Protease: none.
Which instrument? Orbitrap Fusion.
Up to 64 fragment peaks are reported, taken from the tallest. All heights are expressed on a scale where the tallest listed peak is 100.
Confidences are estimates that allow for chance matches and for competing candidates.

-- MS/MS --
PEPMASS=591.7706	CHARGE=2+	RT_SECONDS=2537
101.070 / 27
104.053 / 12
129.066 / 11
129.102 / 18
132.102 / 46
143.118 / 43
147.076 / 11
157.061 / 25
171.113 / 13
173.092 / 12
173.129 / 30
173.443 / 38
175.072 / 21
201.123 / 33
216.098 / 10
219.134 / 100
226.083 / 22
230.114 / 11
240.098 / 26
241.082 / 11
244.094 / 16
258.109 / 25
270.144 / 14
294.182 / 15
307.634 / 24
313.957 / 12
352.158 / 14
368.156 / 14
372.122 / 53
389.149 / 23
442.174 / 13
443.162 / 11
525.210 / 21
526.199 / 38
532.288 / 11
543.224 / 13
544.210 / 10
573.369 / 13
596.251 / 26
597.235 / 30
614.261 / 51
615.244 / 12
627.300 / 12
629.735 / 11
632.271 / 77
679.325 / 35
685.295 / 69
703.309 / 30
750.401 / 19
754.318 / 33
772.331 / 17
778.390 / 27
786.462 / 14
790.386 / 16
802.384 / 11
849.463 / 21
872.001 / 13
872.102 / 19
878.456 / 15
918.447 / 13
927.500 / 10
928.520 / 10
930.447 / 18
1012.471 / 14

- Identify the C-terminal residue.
  Leucine or isoleucine (L/I).

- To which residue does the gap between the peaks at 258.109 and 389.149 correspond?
  gap=131.040; residue=methionine (M); residue mass=131.040

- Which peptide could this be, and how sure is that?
  QEMATAASSSSL
Match confidence: near certain

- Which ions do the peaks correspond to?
  a1 (101.070), imm(M) (104.053), y1 (132.102), internal-SS-CO (147.076), internal-SS-H2O (157.061), internal-AT (173.092), internal-SS (175.072), y2-H2O (201.123), y2 (219.134), a2 (230.114), b2-H2O (240.098), b2-NH3 (241.082), b2 (258.109), b3-NH3 (372.122), b3 (389.149), b4-H2O (442.174), b4-NH3 (443.162), b5-H2O (543.224), b5-NH3 (544.210), b6-H2O (614.261), b6-NH3 (615.244), b6 (632.271), b7-H2O (685.295), b7 (703.309), b8-H2O (772.331)

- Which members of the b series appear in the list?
  b2, b3, b6 and b7.

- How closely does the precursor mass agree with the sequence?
  Error in ppm: +2.7 (calculated m/z 591.7690).

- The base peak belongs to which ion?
  The signal at m/z 219.134 corresponds to y2, namely the last 2 residues (SL), charge 1+.

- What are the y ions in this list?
  y1 and y2.